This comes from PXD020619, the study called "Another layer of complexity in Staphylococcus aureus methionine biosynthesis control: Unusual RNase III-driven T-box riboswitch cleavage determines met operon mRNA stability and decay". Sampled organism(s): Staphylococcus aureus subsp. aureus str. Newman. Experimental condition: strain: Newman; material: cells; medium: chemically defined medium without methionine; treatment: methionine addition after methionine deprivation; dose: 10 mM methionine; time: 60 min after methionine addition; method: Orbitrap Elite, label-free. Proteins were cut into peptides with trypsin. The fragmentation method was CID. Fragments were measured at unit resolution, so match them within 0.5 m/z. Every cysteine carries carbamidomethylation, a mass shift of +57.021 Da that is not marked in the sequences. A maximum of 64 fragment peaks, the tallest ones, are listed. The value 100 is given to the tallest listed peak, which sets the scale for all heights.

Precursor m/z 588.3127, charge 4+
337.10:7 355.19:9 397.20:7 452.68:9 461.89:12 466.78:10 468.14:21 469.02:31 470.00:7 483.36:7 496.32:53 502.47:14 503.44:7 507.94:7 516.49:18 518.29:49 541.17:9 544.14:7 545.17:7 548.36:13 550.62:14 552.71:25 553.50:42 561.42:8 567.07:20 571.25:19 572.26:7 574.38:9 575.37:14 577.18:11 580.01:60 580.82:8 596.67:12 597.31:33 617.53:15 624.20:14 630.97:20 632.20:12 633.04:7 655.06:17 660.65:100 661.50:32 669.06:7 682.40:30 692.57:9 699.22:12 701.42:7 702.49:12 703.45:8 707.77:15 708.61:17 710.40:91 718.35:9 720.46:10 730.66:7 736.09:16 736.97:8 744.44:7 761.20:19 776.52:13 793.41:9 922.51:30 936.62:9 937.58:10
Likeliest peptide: SGSDDKKITVGASPAPHAEILEK (high, 99%)
Mods: none; Theoretical neutral mass: 2349.2176 Da; Precursor error: +1.7 ppm; Matched intensity: 24%; Cleavages seen: 6 of 22; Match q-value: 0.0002; Source protein: Lipoprotein (NWMN_0782, A0A0H3K6X5); Neutral mass: 2349.222 Da; Residues whose order the peaks leave open: S1-K7, I8-V10, G11-A12, S13-A15, P16-H17, A18-E19, I20-K23
What each peak is: 502.47 y(4), 702.49 y(6), 936.62 y(8), 469.02 y(8)^2, 596.67 y(11)^2, 660.65 y(13)^2, 718.35 b(7), 516.49 b(10)^2, 580.01 b(12)^2, 707.77 b(15)^2